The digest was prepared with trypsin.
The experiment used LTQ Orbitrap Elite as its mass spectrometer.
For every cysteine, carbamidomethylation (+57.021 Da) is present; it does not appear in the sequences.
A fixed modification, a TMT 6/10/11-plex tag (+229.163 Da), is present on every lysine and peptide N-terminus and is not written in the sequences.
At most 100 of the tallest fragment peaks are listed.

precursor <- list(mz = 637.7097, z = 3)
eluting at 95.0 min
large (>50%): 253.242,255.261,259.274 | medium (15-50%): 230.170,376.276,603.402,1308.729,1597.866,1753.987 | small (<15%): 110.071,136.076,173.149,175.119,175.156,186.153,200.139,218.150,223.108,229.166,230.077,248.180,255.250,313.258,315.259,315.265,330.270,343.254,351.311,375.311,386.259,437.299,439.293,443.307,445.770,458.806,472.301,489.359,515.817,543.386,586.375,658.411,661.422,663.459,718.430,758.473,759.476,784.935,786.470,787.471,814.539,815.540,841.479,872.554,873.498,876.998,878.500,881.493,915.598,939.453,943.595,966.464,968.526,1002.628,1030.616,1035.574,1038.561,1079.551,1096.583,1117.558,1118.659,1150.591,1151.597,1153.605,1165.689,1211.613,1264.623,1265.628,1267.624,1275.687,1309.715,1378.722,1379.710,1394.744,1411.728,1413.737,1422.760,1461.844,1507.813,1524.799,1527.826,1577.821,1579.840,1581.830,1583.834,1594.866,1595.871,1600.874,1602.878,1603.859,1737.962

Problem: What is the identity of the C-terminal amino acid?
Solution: Lysine (K)

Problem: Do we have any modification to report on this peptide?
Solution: Yes. Reportable: deamidation on N3.

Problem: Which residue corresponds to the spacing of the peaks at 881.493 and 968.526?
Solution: The gap comes to 87.033. The residue that fits is serine (S), residue mass 87.032.

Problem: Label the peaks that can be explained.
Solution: 376.276 [y1], 489.359 [y2], 603.402 [y3], 718.430 [y4], 881.493 [y5], 968.526 [y6], 1096.583 [y8], 1211.613 [y9], 784.935 [y10 2+], 343.254 [b1], 815.540 [b3], 872.554 [b4], 943.595 [b5], 472.301 [b5 2+], 1030.616 [b6], 515.817 [b6 2+], 1308.729 [b8], 1422.760 [b9], 586.375 [y3-NH3], 1079.551 [y8-NH3], 315.259 [a1], 915.598 [a5], 1002.628 [a6], 136.076 [Y immonium], 230.170 [whole tag]

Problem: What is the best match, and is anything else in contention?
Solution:
1) LKN[+0.9840]GASYDNIK	99%

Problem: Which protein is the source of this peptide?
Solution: Glyceraldehyde-3-phosphate dehydrogenase (GAPDH, A0A076V861), residues 247 to 257.

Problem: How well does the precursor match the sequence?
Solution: Theory gives m/z 637.7100; the error is then -0.5 ppm.

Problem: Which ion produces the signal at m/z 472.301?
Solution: Assignment for m/z 472.301: b5 2+, i.e. the first 5 residues (LKNGA), charge 2+.